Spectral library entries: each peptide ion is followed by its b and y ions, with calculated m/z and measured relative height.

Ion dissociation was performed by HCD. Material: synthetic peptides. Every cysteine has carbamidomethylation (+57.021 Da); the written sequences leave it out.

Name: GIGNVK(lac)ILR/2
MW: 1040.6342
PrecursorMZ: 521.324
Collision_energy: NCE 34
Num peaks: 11
171.1128 22 b2
175.1190 39 y1
228.1343 6 b3
288.2030 15 y2
350.7394 4 y5++
401.2871 21 y3
441.2456 2 b5
601.4032 49 y4
700.4716 24 y5
814.5145 13 y6
871.5359 100 y7

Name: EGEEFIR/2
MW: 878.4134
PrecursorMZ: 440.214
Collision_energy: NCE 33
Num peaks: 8
175.1190 100 y1
187.0713 11 b2
288.2030 54 y2
316.1139 3 b3
435.2714 70 y3
564.3140 48 y4
693.3566 13 y5
750.3781 16 y6

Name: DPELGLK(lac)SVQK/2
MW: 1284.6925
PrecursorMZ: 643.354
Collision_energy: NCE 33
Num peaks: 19
147.1128 11 y1
213.0870 35 b2
275.1714 13 y2
342.1296 93 b3
374.2398 11 y3
387.7396 1 y6++
455.2137 8 b4
461.2718 29 y4
472.7924 2 y8++
512.2351 10 b5
585.8401 4 y10++
625.3192 5 b6
661.3879 28 y5
774.4720 15 y6
825.4352 3 b7
831.4935 100 y7
912.4673 1 b8
944.5775 40 y8
1073.6201 14 y9

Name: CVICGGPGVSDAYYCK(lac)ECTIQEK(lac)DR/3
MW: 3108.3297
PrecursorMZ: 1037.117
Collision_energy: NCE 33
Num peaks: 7
175.1190 83 y1
290.1459 34 y2
490.2620 45 y3
619.3046 61 y4
747.3632 100 y5
860.4472 55 y6
961.4949 53 y7

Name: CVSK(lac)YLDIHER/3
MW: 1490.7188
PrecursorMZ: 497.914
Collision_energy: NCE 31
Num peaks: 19
175.1190 47 y1
221.1139 29 y3++
277.6559 41 y4++
304.1616 24 y2
335.1694 8 y5++
355.6625 2 b5++
391.7114 12 y6++
441.2205 63 y3
473.2431 15 y7++
554.3045 48 y4
573.3011 16 y8++
616.8171 43 y9++
666.3513 6 y10++
669.3315 73 y5
710.3178 29 b5
782.4155 59 y6
945.4789 100 y7
1145.5950 3 y8
1232.6270 1 y9